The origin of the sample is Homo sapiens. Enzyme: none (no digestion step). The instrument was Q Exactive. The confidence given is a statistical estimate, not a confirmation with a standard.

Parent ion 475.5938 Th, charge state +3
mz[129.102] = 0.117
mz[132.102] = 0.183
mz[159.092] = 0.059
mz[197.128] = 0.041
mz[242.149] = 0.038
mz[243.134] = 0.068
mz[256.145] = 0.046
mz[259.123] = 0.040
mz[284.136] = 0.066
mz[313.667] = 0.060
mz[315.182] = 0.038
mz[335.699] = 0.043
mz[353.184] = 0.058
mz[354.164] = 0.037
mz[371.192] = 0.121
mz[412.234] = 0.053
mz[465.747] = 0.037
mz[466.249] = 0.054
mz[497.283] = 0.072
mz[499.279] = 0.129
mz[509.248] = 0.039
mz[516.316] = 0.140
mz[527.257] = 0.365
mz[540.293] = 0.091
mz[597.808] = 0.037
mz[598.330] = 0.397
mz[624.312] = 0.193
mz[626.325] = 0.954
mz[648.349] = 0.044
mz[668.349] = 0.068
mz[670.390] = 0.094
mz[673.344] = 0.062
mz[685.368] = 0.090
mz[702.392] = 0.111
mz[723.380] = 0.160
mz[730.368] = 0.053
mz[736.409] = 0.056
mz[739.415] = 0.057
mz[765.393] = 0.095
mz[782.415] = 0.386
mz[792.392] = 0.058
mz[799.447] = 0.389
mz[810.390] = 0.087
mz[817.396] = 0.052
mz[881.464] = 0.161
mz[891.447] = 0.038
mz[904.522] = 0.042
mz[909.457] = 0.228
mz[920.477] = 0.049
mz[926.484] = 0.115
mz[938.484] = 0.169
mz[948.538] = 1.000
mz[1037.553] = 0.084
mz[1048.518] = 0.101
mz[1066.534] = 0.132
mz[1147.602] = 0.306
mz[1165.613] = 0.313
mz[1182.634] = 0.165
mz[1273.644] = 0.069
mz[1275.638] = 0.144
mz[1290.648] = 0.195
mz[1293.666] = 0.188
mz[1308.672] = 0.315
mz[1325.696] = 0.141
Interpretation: VPRGSEPWKQQL - firm, 99%
Error: +1.7 ppm | Share of listed intensity explained: 63% | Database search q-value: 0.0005 | Species: Homo sapiens | Precursor neutral mass: 1423.760 Da | Residues the ladder does not order: R3-S5
Annotation:
y1 132.102
y4 516.316
y5 702.392
y6 799.447
y11 1325.696
b2 197.128
b5 497.283
b6 626.325
b6^2+ 313.667
b7 723.380
b8 909.457
b9 1037.553
b10 1165.613
b11 1293.666
y2-18 242.149
y2-17 243.134
y3-17 371.192
y5-17 685.368
y6-17 782.415
y11-17 1308.672
b7-18^2+ 353.184
b8-18 891.447
b10-18 1147.602
a6 598.330
a8 881.464
int WK 315.182
int PWK 412.234
int PRGSE 527.257
int PWKQ 540.293
int PRGSEP 624.312
int PWKQQ 668.349
Imm-W 159.092